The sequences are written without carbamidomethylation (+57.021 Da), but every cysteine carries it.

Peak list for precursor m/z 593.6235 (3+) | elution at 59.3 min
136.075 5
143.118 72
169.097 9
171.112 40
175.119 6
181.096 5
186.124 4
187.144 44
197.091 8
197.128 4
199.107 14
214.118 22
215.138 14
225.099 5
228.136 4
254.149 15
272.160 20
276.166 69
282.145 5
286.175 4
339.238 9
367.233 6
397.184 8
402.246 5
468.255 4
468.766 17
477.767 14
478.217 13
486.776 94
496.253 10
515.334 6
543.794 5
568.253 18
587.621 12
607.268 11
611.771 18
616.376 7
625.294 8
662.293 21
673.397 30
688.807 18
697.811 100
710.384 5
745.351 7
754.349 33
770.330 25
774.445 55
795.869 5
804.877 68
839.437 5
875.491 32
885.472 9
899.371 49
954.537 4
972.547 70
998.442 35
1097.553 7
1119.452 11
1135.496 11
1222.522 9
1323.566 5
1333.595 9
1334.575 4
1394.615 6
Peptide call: GITIATSHVEYESDTR
Assignment confidence: about even
Close rivals: GITIATSHVEYESESR - about even
Neutral mass: 1777.849 Da
Ion assignments for the leading candidate: {"y1": 175.119, "y2": 276.166, "y5": 607.268, "y6": 770.330, "y7": 899.371, "y8": 998.442, "y9": 1135.496, "y9(2+)": 568.253, "y10": 1222.522, "y10(2+)": 611.771, "y11": 1323.566, "y11(2+)": 662.293, "y12": 1394.615, "y12(2+)": 697.811, "y13(2+)": 754.349, "y14(2+)": 804.877, "b2": 171.112, "b3": 272.160, "y12-H2O(2+)": 688.807, "y13-H2O(2+)": 745.351, "y14-H2O(2+)": 795.869, "b3-H2O": 254.149, "b4-H2O": 367.233, "a2": 143.118, "prec-H2O(3+)": 587.621, "int. IT-CO": 187.144, "int. IT-H2O": 197.128, "int. IT": 215.138, "int. SH": 225.099, "int. TIA": 286.175, "int. ATSH": 397.184, "immonium Y": 136.075}

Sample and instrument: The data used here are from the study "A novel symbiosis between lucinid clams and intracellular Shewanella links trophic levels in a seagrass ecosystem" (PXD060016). Metaproteomic study of gill tissue from the lucinid clam Loripes orbiculatus collected in intertidal seagrass meadows at two sites, characterising the sulfur-oxidizing symbiont and a novel intracellular Shewanella symbiont. Twenty specimens (10 per site) were analysed. Conditions of this sample: organism: Loripes orbiculatus with symbionts (Candidatus Thiodiazotropha taylori, Shewanella sp.); material: gill tissue; setting: intertidal seagrass sediment. Enzyme: trypsin. The peptide ions were fragmented by HCD; the mass spectrometer was Q Exactive HF.